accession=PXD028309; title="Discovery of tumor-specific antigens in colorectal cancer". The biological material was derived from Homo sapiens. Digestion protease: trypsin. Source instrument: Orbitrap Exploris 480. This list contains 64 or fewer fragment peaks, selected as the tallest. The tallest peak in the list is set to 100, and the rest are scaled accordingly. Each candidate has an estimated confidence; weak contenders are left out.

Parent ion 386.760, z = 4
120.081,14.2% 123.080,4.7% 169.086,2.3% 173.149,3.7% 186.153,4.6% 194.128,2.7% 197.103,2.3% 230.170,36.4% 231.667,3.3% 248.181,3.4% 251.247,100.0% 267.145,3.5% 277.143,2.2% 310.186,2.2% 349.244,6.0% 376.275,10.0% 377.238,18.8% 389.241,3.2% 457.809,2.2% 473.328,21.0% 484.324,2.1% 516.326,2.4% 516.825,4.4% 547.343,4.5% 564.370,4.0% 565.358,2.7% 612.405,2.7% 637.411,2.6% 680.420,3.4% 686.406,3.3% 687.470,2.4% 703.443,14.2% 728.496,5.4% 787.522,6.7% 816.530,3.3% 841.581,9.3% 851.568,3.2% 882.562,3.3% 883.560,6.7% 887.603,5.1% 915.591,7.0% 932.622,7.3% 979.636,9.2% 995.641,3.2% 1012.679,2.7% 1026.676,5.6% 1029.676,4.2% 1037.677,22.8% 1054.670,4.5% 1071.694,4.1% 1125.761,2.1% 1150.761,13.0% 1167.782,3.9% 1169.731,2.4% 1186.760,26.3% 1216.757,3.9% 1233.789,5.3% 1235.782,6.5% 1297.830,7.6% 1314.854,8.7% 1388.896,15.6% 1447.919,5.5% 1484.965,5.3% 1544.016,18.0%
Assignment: [TMT6plex]-FIGRLVRPK[TMT6plex] (prob. 99%)
Chemical formula: C67[13C]8H128N18[15N]2O14
Calculated mass: 1543.0128 Da
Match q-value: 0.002
Species: Homo sapiens
Neutral mass: 1543.011 Da
Cleavage: one end was not made by the enzyme
Stretches of unproven order: I2-G3
Ion assignments: {"y1": 376.275, "y2": 473.328, "y4": 728.496, "y5": 841.581, "y8": 1167.782, "b1": 377.238, "b3": 547.343, "b4": 703.443, "b5": 816.530, "b6": 915.591, "b7": 1071.694, "y3-17": 612.405, "y7-17": 1037.677, "b7-17": 1054.670, "a1": 349.244, "a6": 887.603, "parent": 1544.016, "immonium F": 120.081, "intact tag": 230.170}